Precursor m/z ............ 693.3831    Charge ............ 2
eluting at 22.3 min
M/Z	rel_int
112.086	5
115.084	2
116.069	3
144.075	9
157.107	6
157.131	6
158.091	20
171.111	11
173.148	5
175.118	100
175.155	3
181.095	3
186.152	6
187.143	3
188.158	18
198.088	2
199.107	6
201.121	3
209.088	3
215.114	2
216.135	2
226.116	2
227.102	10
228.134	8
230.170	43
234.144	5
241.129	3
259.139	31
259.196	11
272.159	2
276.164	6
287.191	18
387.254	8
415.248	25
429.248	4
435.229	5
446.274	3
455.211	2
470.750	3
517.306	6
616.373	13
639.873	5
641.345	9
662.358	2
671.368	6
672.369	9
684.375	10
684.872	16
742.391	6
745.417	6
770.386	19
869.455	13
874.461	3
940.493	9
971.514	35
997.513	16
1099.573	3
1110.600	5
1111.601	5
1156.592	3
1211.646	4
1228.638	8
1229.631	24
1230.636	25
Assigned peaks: y1 +R = 175.118; y2 +T = 276.164; y4 +GL = 446.274; y5 +A = 517.306; y6 +V = 616.373; y7 +E = 745.417; y8 +E = 874.461; y9 +P = 971.514; y10 +Q = 1099.573; b1 +(+229.16)-G = 287.191; b2 +Q = 415.248; b4 +PE = 641.345; b5 +E = 770.386; b6 +V = 869.455; b7 +A = 940.493; b8 +G = 997.513; b9 +L = 1110.600; b10 +T = 1211.646; y1-H2O = 157.107; y1-NH3 = 158.091; y2-NH3 = 259.139; y4-NH3 = 429.248; a1 = 259.196; a2 = 387.254; a5 = 742.391; p-H2O²⁺ = 684.375; p-NH3²⁺ = 684.872; internal-VA = 171.111; internal-PE-CO = 199.107; internal-QP = 226.116; internal-PE = 227.102; internal-VAG = 228.134; internal-GLT = 272.159; internal-PEEV = 455.211; imm. R-NH3 = 112.086; cleaved tag = 230.170; b9+i = 1111.601
Peptide candidates: {"(+229.16)-GQPEEVAGLTR": "almost certain, 99%"}
Elemental formula: C56[13C]4H101N16[15N]O20; Calculated mass: 1384.7513 Da; Error: +0.2 ppm; Share of listed intensity explained: 75%; Observed mass: 1384.752 Da; Peptide ends: one end was not made by the enzyme; Order not shown by the fragments: none

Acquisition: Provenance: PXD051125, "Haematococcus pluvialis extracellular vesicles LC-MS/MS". Sample details: organism: Haematococcus pluvialis; material: extracellular vesicles from culture medium; treatment: high light (350 µmol/m2/s) and sodium acetate (45 mM) stress; extract: exosome protein extraction kit, tryptic peptides; method: TMT labelling, HPLC fractionation, LC-MS/MS. Digestion protease: trypsin.